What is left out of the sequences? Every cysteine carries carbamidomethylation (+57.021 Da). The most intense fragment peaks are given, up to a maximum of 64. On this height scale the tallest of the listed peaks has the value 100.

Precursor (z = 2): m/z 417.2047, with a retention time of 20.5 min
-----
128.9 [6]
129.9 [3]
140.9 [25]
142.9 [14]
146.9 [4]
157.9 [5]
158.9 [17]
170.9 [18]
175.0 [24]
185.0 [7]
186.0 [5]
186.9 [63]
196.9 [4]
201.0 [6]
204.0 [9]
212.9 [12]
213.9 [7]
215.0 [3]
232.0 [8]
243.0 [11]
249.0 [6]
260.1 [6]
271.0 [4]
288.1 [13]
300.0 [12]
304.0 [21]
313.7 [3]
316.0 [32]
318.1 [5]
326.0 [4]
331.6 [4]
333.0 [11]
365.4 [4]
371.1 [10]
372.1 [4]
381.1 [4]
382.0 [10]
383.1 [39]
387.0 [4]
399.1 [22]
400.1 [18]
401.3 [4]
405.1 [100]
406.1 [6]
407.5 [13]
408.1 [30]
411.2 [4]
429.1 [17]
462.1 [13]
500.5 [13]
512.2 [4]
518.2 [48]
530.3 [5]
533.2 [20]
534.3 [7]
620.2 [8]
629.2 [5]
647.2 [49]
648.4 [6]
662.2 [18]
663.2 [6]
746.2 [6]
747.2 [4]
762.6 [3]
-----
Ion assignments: 175.0 = y1 +R, 304.0 = y2 +E, 405.1 = y3 +T, 518.2 = y4 +L, 647.2 = y5 +E, 186.9 = b2 +AD, 316.0 = b3 +E, 429.1 = b4 +L, 530.3 = b5 +T, 629.2 = y5-18, 512.2 = b5-18, 158.9 = a2, 288.1 = a3, 408.1 = parent-18(2+), 406.1 = y3 iso1, 648.4 = y5 iso1
Top candidate: ADELTER
Conf.: very strong, 99%
Error: +2.6 ppm
Share of listed intensity explained: 50%
Protein: Shikimate dehydrogenase (NADP(+)) (aroE, Q8X8F9)
Neutral mass: 832.395 Da

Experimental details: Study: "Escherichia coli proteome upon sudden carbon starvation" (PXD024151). Organism(s): Escherichia coli. The study compares the proteome of Escherichia coli in exponential growth in LB with cells that were suddenly shifted to carbon-free M9 salts for 4 hours. Each condition has two biological replicates, analysed label-free. Experimental condition: material: cells. Enzyme: trypsin. Mass spectrometer LTQ Orbitrap Elite, fragmentation CID. Fragment m/z values are accurate only to about 0.5.